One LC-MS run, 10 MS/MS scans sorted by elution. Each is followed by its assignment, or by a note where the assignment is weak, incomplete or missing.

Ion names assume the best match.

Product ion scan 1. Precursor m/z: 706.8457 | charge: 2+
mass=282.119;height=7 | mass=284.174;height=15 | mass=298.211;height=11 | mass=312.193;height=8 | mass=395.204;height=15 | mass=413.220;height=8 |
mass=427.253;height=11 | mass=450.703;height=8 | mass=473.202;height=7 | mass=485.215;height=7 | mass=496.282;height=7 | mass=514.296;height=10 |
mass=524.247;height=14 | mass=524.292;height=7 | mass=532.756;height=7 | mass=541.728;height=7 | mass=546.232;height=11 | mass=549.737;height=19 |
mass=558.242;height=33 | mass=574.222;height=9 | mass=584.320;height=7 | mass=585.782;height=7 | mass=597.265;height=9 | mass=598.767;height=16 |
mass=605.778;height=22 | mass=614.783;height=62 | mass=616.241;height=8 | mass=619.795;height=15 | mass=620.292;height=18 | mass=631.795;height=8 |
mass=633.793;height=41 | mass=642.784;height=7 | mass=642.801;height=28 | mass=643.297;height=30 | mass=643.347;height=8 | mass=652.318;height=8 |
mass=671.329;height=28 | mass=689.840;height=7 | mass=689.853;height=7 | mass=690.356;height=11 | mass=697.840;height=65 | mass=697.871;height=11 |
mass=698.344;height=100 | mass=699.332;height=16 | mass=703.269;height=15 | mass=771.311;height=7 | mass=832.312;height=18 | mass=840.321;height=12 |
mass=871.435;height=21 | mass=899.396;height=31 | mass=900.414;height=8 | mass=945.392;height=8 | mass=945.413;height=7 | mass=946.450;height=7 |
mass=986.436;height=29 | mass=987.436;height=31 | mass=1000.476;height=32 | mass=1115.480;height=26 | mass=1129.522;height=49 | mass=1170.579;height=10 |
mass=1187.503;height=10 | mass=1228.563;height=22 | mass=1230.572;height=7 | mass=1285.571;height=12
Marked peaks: y2 (284.174), y3 (413.220), y6 (899.396), y7 (986.436), y8 (1115.480), y8^2 (558.242), y9 (1228.563), y9^2 (614.783), y10^2 (671.329), b3 (298.211), b4 (427.253), b5 (514.296), b7 (871.435), b8 (1000.476), b9 (1129.522), b10^2 (633.793), y3-H2O (395.204), y4-H2O (524.247), y8-NH3^2 (549.737), y9-H2O^2 (605.778), b5-H2O (496.282), b6-H2O (690.356), p-H2O^2 (697.840), internal SH[Carbamidomethyl] (282.119), internal H[Carbamidomethyl]YEE (616.241), p-H2O^2 M+1 (698.344), y7 M+1 (987.436)
Ranking:
1. ALLESH[Carbamidomethyl]YEEHK | very low
2. AILESH[Carbamidomethyl]YEEHK | very low

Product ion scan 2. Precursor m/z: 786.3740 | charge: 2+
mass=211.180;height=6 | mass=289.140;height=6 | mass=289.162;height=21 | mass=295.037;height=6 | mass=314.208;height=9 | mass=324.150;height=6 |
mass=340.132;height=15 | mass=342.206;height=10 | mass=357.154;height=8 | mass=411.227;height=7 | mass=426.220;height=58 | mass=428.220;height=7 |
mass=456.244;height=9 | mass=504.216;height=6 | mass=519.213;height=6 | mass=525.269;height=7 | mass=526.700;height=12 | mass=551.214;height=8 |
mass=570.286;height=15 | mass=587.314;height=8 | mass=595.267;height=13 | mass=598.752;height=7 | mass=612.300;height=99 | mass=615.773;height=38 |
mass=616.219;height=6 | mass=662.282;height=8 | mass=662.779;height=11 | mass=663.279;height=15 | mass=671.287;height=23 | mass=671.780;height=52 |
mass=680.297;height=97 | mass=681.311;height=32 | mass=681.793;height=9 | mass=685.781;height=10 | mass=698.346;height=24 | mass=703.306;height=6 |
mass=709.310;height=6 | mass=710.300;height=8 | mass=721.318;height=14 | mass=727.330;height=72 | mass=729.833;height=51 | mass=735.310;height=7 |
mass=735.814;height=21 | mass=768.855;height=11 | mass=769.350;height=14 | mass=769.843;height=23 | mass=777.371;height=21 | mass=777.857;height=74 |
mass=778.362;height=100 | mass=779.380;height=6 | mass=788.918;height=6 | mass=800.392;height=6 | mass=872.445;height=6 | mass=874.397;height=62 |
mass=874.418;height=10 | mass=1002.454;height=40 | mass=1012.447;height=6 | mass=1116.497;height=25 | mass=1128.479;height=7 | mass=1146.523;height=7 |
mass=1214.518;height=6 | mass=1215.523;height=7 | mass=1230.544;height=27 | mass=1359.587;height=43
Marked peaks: no ion series assigned
Ranking: not identified

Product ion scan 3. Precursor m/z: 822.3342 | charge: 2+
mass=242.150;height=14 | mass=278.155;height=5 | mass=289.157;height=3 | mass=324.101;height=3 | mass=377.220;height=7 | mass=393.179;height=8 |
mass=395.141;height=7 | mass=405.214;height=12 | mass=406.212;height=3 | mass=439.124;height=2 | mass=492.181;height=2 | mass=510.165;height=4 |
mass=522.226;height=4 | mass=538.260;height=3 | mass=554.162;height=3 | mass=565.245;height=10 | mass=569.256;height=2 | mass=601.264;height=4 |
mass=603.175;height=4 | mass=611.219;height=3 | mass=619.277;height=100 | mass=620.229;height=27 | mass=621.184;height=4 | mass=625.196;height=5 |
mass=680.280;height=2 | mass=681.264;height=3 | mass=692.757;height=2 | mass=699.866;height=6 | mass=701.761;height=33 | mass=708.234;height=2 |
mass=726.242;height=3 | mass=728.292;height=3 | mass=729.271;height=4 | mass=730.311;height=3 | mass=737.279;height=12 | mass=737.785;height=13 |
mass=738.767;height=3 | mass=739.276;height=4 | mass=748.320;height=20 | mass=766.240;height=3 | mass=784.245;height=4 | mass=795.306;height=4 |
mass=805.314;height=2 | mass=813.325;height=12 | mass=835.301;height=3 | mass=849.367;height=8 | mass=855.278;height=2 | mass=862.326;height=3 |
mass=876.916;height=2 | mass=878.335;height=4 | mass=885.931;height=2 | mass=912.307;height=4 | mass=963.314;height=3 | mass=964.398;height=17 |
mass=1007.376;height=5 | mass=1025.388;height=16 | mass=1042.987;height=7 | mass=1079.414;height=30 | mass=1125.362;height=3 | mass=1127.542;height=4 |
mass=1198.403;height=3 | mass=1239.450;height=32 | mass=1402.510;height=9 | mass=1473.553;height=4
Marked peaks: y2 (278.155), y3 (393.179), y4 (522.226), y5 (619.277), y6 (748.320), y7 (849.367), y8 (964.398), y9 (1079.414), y10 (1239.450), y10^2 (620.229), y11 (1402.510), y11^2 (701.761), y12 (1473.553), y12^2 (737.279), b3 (242.150), b4 (405.214), b5 (565.245), b6 (680.280), b7 (795.306), b9 (1025.388), y5-H2O (601.264), y6-H2O (730.311), y10-H2O^2 (611.219), y11-H2O^2 (692.757), b8-H2O (878.335), b9-H2O (1007.376), a4 (377.220), p-H2O^2 (813.325), internal YC[Carbamidomethyl] (324.101), internal AYC[Carbamidomethyl] (395.141), internal AYC[Carbamidomethyl]D (510.165), y12^2 M+1 (737.785)
Ranking:
1. GIAYC[Carbamidomethyl]DDTEPEDMK | medium

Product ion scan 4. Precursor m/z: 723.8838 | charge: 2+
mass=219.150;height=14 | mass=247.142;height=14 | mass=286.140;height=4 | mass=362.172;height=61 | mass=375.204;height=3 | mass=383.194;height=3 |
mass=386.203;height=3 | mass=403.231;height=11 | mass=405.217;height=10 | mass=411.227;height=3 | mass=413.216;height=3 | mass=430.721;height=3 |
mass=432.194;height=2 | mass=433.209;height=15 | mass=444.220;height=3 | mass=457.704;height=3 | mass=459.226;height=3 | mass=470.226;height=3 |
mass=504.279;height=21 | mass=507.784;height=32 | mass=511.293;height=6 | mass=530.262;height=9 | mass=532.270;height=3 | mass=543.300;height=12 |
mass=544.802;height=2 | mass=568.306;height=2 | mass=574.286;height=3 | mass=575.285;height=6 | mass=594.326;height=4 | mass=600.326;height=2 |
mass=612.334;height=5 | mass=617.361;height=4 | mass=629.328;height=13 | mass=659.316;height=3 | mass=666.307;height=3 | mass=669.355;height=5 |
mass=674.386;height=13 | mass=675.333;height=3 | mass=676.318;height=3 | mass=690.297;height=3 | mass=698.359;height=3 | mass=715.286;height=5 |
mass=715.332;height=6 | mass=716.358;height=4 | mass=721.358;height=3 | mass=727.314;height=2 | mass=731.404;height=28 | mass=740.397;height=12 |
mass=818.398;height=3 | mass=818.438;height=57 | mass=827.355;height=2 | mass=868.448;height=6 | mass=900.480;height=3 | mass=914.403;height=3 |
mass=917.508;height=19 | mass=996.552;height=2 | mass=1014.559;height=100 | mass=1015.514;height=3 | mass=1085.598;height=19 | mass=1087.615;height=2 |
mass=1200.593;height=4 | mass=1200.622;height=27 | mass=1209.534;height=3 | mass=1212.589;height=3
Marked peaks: y4 (403.231), y5 (504.279), y6 (617.361), y7 (674.386), y8 (731.404), y9 (818.438), y10 (917.508), y11 (1014.559), y11^2 (507.784), y12 (1085.598), y12^2 (543.300), y13 (1200.622), b2 (247.142), b3 (362.172), b4 (433.209), b5 (530.262), b6 (629.328), b7 (716.358), y4-NH3 (386.203), y10-NH3 (900.480), y11-H2O (996.552), b7-H2O (698.359), a2 (219.150), internal VDA (286.140), internal VDAP (383.194)
Ranking:
1. FVDAPVSGGITGAQK | high
Theoretical neutral mass: 1445.7514 Da

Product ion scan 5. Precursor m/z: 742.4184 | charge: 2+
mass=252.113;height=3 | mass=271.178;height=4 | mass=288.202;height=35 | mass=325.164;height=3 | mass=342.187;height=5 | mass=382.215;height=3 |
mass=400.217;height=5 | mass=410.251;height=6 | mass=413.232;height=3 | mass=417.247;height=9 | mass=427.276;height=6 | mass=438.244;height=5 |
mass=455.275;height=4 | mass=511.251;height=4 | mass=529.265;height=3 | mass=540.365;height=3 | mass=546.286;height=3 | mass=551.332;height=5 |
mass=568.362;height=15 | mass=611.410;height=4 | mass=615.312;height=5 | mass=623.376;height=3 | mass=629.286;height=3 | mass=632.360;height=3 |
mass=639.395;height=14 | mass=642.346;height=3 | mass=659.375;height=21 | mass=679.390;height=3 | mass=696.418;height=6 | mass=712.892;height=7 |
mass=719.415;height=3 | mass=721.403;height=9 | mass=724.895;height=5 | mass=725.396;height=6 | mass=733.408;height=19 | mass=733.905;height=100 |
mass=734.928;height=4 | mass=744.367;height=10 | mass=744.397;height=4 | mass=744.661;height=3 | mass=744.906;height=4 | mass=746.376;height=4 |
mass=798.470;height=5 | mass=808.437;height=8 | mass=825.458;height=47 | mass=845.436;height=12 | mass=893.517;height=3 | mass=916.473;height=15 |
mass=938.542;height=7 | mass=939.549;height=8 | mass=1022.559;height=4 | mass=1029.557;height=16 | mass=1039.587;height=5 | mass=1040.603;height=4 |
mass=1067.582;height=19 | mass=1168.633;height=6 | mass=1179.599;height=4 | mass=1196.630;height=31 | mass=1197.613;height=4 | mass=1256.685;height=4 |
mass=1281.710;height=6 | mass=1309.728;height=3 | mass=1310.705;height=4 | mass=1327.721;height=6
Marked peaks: y2 (288.202), y3 (417.247), y4 (546.286), y5 (659.375), y7 (845.436), y8 (916.473), y9 (1029.557), y11 (1256.685), y12 (1327.721), b3 (342.187), b4 (455.275), b5 (568.362), b6 (639.395), b7 (696.418), b8 (825.458), b8^2 (413.232), b9 (938.542), b10 (1067.582), b11 (1196.630), b12 (1309.728), y2-NH3 (271.178), y3-NH3 (400.217), y4-NH3 (529.265), y5-NH3 (642.346), y12-NH3 (1310.705), b3-NH3 (325.164), b4-NH3 (438.244), b5-NH3 (551.332), b7-NH3 (679.390), b8-NH3 (808.437), b11-NH3 (1179.599), a4 (427.276), a5 (540.365), a10 (1039.587), a11 (1168.633), a12 (1281.710), p-H2O^2 (733.408), p-NH3^2 (733.905), b9 M+1 (939.549)
Ranking:
1. RANLIAGEIEELR | medium

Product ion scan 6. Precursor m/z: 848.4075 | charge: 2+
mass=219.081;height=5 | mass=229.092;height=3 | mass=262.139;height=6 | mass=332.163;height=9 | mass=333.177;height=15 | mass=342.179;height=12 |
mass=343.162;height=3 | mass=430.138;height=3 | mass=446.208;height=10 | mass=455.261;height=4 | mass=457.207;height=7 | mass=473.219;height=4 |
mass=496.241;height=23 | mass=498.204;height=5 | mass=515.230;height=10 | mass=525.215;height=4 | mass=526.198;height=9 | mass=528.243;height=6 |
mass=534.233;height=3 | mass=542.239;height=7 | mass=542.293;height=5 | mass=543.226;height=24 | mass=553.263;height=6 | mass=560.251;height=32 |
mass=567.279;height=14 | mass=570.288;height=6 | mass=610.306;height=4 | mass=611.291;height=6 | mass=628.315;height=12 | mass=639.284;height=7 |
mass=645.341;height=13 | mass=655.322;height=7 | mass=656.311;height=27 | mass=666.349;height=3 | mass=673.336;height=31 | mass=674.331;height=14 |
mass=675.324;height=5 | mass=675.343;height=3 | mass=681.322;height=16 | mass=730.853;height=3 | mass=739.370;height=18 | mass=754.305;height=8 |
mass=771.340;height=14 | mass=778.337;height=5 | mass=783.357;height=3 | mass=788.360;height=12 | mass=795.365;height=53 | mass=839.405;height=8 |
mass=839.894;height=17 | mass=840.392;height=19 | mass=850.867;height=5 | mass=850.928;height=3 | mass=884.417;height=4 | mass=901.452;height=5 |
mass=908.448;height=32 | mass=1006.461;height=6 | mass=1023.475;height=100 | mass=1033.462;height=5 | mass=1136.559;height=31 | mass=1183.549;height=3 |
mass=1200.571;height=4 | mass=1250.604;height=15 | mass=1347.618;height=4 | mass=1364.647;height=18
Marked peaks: y2 (262.139), y3 (333.177), y4 (496.241), y5 (567.279), y6 (681.322), y7 (795.365), y8 (908.448), y9 (1023.475), y10 (1136.559), y11 (1250.604), y12 (1364.647), y13^2 (739.370), b2 (219.081), b3 (332.163), b4 (446.208), b5 (560.251), b6 (673.336), b7 (788.360), b8 (901.452), b11 (1200.571), y7-NH3 (778.337), y12-NH3 (1347.618), y13-NH3^2 (730.853), b5-H2O (542.239), b5-NH3 (543.226), b6-H2O (655.322), b6-NH3 (656.311), b7-NH3 (771.340), b8-NH3 (884.417), b11-NH3 (1183.549), a6 (645.341), p-H2O^2 (839.405), p-NH3^2 (839.894), internal NN (229.092), internal LNN (342.179), internal NID (343.162), internal LNNI (455.261), internal NNID (457.207), internal MLNN (473.219), p-NH3^2 M+1 (840.392)
Ranking:
1. SMLNNIDINNAYADK | medium

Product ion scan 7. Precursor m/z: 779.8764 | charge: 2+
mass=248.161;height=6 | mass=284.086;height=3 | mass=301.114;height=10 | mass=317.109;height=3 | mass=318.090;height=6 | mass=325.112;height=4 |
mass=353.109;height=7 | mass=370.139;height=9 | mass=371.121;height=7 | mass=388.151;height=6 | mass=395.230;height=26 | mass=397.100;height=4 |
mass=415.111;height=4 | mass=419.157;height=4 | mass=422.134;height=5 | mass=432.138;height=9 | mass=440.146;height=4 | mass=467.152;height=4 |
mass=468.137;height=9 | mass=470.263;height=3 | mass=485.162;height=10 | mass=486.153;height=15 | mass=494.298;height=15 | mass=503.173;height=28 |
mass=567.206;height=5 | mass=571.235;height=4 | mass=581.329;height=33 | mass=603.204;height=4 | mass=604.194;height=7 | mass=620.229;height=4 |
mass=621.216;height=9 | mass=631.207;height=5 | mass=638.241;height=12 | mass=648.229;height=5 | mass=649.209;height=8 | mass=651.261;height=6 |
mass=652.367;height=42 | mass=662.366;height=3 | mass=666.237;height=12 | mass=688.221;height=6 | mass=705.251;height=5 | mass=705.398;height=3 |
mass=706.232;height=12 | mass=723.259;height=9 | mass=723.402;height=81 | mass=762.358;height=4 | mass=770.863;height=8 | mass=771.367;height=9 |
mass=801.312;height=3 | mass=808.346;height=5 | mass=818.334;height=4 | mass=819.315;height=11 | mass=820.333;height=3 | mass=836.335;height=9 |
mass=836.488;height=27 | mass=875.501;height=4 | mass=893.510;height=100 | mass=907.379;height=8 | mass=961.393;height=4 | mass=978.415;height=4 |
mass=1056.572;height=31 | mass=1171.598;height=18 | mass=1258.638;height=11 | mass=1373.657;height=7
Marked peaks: y2 (248.161), y3 (395.230), y4 (494.298), y5 (581.329), y6 (652.367), y7 (723.402), y8 (836.488), y9 (893.510), y10 (1056.572), y11 (1171.598), y12 (1258.638), y13 (1373.657), b3 (301.114), b4 (388.151), b5 (503.173), b6 (666.237), b7 (723.259), b8 (836.335), b9 (907.379), b10 (978.415), y7-H2O (705.398), y9-H2O (875.501), b3-NH3 (284.086), b4-H2O (370.139), b4-NH3 (371.121), b5-H2O (485.162), b6-H2O (648.229), b6-NH3 (649.209), b7-H2O (705.251), b7-NH3 (706.232), b8-H2O (818.334), b8-NH3 (819.315), b10-NH3 (961.393), a6 (638.241), a8 (808.346), p-H2O^2 (770.863), p-NH3^2 (771.367), internal NDS (317.109), internal DSD (318.090), internal NDSD (432.138)
Ranking:
1. ANDSDYGLAASVFTK | medium

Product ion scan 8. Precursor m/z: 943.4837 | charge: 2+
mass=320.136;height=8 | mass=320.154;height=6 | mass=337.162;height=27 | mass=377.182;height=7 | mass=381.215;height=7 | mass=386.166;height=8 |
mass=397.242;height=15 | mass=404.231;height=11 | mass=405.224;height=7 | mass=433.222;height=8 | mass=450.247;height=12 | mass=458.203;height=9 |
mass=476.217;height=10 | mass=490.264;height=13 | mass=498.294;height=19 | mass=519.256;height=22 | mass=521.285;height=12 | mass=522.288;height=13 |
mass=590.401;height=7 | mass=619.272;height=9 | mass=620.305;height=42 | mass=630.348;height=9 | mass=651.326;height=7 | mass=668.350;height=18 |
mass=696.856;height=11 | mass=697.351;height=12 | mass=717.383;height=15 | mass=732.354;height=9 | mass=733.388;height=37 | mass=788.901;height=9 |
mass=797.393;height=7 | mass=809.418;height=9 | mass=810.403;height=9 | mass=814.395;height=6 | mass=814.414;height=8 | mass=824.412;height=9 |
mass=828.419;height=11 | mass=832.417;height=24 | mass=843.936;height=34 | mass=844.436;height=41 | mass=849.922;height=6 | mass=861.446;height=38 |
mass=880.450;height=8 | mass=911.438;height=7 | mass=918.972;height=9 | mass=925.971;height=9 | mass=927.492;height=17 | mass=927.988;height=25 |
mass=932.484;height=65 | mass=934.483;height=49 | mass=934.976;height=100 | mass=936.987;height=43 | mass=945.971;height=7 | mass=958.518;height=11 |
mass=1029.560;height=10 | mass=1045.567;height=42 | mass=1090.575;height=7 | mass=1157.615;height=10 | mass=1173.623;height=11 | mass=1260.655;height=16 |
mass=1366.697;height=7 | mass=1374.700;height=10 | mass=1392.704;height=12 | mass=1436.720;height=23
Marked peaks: no ion series assigned
Ranking: no peptide assigned

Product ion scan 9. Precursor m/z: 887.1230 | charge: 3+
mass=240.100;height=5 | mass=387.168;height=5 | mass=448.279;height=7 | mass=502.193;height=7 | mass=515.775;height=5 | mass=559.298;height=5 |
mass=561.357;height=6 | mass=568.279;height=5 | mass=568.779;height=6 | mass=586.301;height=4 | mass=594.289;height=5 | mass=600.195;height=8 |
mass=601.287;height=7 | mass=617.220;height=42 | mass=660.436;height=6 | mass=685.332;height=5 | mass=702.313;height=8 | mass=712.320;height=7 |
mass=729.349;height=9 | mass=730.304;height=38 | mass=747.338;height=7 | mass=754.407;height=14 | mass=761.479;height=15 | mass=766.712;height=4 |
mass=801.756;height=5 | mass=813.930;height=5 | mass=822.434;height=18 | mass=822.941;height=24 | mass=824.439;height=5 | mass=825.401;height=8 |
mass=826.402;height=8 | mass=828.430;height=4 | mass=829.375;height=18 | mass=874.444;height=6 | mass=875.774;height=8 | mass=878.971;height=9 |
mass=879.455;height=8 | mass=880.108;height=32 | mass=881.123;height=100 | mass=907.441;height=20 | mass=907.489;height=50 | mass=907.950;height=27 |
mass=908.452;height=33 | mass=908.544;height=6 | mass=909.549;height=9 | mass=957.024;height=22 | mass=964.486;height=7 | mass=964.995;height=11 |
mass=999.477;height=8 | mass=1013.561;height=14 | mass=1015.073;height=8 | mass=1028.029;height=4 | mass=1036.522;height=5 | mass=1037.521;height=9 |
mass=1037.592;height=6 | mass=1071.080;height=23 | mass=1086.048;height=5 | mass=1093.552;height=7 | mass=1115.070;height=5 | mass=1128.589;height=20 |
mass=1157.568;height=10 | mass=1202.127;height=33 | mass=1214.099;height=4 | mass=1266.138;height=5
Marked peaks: no ion series assigned
Ranking: unidentified

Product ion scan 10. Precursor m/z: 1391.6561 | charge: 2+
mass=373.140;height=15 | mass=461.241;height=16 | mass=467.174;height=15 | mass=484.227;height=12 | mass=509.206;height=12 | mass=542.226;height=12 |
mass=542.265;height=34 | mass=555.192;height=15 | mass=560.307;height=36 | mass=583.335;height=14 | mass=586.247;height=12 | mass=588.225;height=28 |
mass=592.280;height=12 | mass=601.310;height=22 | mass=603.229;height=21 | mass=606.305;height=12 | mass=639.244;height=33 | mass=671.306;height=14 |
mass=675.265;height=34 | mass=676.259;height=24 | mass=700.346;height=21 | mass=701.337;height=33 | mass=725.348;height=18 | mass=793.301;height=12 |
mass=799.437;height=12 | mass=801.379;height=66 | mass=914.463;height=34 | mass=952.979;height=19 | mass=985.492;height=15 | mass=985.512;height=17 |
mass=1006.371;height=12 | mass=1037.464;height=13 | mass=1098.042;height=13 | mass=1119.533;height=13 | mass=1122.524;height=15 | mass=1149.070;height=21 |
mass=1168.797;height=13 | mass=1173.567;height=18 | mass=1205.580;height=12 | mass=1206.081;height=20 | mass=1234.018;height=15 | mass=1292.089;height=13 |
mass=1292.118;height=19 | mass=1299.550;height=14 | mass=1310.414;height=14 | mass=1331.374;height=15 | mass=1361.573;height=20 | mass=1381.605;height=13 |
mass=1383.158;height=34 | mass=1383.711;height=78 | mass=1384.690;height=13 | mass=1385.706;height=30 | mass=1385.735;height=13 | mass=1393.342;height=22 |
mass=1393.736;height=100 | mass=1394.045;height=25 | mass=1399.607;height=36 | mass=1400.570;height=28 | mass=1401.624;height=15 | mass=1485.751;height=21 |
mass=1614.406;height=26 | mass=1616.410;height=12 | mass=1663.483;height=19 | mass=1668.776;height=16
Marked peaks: y4 (542.265), y6 (700.346), y7 (801.379), y8 (914.463), y9 (985.512), y11 (1173.567), y13 (1383.711), y20^2 (1098.042), b6 (588.225), b7 (675.265), b13 (1399.607), b13-H2O (1381.605), p-NH3^2 (1383.158), internal PYSYLT (725.348)
Ranking:
1. [Carbamidomethyl]-DAGDATSPYSYLTPIGMAITSAYMTK | very low
2. DAGD[Carbamidomethyl]ATSPYSYLTPIGMAITSAYMTK | very low
3. D[Carbamidomethyl]AGDATSPYSYLTPIGMAITSAYMTK | very low

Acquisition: Species of origin: Adineta vaga. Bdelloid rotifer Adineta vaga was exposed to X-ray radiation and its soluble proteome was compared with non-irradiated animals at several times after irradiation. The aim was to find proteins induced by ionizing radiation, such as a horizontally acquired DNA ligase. Recorded for this sample: material: whole animal soluble protein extract. Protease for the digest: trypsin. MS instrument: timsTOF Pro.